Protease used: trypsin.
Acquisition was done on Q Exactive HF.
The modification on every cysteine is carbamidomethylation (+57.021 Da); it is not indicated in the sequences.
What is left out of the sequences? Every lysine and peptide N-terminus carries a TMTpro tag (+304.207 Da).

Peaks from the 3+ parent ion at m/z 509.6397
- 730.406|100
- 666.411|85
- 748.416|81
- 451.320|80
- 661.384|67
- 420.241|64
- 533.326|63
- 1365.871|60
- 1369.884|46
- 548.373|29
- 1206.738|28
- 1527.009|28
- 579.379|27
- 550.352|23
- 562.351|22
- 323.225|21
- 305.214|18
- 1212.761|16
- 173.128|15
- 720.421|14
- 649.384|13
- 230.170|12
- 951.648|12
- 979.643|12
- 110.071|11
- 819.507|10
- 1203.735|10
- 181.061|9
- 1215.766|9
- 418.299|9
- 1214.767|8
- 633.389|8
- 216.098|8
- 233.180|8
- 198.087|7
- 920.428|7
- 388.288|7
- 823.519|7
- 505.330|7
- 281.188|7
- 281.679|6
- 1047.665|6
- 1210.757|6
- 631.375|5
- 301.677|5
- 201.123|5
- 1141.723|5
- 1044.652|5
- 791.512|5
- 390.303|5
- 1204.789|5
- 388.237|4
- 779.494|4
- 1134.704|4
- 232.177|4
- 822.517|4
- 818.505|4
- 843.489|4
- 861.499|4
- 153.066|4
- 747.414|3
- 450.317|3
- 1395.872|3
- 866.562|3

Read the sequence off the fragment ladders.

With a charge of 3+, the precursor at m/z 509.6397 amounts to 1525.897 Da as a neutral molecule.

y ladder, starting at 19.018 for water plus a proton, read from the C-terminus:
y1 451.320: +432.302 = K(+304.21)
y2 579.379: +128.059 = Q
y3 666.411: +87.032 = S
y4 779.494: +113.083 = L/I
From the last y ion to the whole peptide (MH+): 747.41 = an unread stretch

b ladder, read from the N-terminal end, beginning with a proton (1.007):
b1 420.241: +419.234 = D with the terminal +304.21
b2 533.326: +113.085 = L/I
b3 661.384: +128.058 = Q
b4 748.416: +87.032 = S
b5 861.499: +113.083 = L/I
Delta mass, final b ion to full peptide (MH+ minus water): 647.39 = an unread stretch

For the matched peptide, DLQSISQK, the calculated mass is 1525.896 Da. Caveat: nothing in these steps tells L from I.

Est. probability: 99%
Assignments: int SI-CO at 173.128, int QS-H2O at 198.087, int SI at 201.123, int QS at 216.098, y2-NH3^2 at 281.679, tag ion at 305.214, b1 at 420.241, y1 at 451.320, a2 at 505.330, b2 at 533.326, y2-NH3 at 562.351, y2 at 579.379, a3 at 633.389, y3-NH3 at 649.384, b3 at 661.384, y3 at 666.411, a4 at 720.421, b4-H2O at 730.406, b4 at 748.416, y4 at 779.494, b5-H2O at 843.489, b5 at 861.499